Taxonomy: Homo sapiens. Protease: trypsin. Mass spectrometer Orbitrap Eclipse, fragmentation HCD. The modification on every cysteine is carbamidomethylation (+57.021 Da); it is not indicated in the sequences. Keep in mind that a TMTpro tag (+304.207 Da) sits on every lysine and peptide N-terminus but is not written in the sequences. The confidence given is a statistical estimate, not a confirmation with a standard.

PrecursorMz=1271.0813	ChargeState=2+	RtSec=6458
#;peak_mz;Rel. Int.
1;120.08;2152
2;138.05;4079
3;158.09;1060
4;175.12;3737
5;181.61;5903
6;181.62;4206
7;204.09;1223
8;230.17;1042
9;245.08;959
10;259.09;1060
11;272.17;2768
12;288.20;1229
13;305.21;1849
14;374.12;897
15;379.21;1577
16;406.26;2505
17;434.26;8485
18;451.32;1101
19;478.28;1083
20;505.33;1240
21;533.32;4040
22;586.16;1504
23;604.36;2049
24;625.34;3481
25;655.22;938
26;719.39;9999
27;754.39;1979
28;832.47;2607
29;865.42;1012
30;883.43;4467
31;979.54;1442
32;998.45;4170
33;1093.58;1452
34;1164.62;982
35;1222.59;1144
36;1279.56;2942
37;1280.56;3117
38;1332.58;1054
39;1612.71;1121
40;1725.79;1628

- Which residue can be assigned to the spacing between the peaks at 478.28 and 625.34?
  Observed difference: 147.06. Matching residue: phenylalanine (F). Residue mass: 147.07.

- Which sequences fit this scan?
  EVADIFNAPS(+79.97)DDEEFVGFR
Confidence: high

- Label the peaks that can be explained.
  y1+ at 175.12, y3+ at 379.21, y4+ at 478.28, y5+ at 625.34, y6+ at 754.39, y7+ at 883.43, y8+ at 998.45, b1+ at 434.26, b2+ at 533.32, b3+ at 604.36, b4+ at 719.39, b5+ at 832.47, b6+ at 979.54, b7+ at 1093.58, b8+ at 1164.62, y1-NH3+ at 158.09, y7-H2O+ at 865.42, y11-H3PO4+ at 1279.56, a1+ at 406.26, a2+ at 505.33, int. DE at 245.08, int. EE at 259.09, int. DEE at 374.12, imm F at 120.08, intact tag at 305.21, y11-H3PO4+ M+1 at 1280.56